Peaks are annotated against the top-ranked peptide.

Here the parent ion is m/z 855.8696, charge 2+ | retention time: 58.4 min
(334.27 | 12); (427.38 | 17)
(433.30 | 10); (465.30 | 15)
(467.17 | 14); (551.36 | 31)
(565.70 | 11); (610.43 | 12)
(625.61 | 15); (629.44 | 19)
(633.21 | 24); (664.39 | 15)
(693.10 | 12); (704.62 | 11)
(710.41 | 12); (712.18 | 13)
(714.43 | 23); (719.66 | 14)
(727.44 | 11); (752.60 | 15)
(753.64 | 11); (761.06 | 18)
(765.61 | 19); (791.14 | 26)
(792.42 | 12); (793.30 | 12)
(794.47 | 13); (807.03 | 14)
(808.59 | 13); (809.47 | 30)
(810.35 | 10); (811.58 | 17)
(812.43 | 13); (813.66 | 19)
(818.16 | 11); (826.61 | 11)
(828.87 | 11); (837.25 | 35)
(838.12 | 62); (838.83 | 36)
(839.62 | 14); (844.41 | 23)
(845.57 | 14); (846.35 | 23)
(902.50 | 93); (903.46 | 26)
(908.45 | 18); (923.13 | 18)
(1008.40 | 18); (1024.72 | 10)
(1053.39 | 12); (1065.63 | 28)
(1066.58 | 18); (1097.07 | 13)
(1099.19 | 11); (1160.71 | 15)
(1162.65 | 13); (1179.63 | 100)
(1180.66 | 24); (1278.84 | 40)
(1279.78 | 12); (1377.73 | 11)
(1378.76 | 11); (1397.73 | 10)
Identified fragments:
ion	m/z
y5	551.36
y6	714.43
y8	902.50
y9	1065.63
y10	1179.63
y11	1278.84
y12	1377.73
b3	334.27
b4	433.30
b7	809.47
b10	1160.71
b6-NH3	629.44
b7-NH3	792.42
b7 isotope	810.35
y8 isotope	903.46
y9 isotope	1066.58
y10 isotope	1180.66
y11 isotope	1279.78
y12 isotope	1378.76
Candidate: GFEVVNYGMYSSDDK (prob. 0.99)
Chemical formula: C75H107N17O27S
Calculated mass: 1709.7243 Da
Error: +0.2 ppm
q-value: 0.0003
From protein: Ribose 5-phosphate isomerase RpiB (SAMN02745229_00745, A0A1M5UU88)
Residues: 30-44
Organism: Butyrivibrio fibrisolvens
Residues the ladder does not order: G1-E3, G8-M9, S11-K15

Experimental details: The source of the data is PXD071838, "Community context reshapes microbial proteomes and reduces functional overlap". Protease used: trypsin. The method of fragmentation was CID. Fragment m/z values are accurate only to about 0.5.